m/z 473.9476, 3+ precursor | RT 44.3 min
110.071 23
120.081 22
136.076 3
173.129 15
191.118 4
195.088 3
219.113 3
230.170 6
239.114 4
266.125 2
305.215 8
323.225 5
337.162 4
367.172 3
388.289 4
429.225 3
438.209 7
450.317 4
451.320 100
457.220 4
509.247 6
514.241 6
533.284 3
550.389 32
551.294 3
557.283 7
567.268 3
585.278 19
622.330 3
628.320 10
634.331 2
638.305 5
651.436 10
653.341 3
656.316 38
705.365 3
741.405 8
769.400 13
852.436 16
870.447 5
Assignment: FATHGAALTVK[TMTpro] [secure, 99%]
Mods: a TMTpro tag on K11
Precursor error: +0.2 ppm
Intensity explained: 84%
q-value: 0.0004
Source protein: Paraspeckle component 1 (Pspc1, Q4KLH4)
Organism: Rattus norvegicus
Observed mass: 1418.821 Da
Order not fixed by the main ion series: F1-A2, T3-H4
Annotation: 110.07: H immonium, 120.08: F immonium, 191.12: a2, 195.09: int. HG, 219.11: b2, 239.11: int. TH, 266.13: int. HGA, 305.22: tag ion, 337.16: int. HGAA, 367.17: int. ATHG, 429.23: a4, 451.32: y1, 457.22: b4, 514.24: b5, 550.39: y2, 557.28: a6, 567.27: b6-H2O, 585.28: b6, 628.32: a7, 638.31: b7-H2O, 651.44: y3, 656.32: b7, 741.41: a8, 769.40: b8, 852.44: b9-H2O, 870.45: b9

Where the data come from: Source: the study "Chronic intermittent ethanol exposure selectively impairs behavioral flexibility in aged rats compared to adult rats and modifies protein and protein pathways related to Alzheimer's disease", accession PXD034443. Organism(s): Rattus norvegicus. Sample details: material: hippocampus; time: young adult (8 weeks old at start); tmt mix: ethanol gavage and water gavage rats; fraction: 5. The proteins were cleaved with trypsin. Run on Q Exactive HF.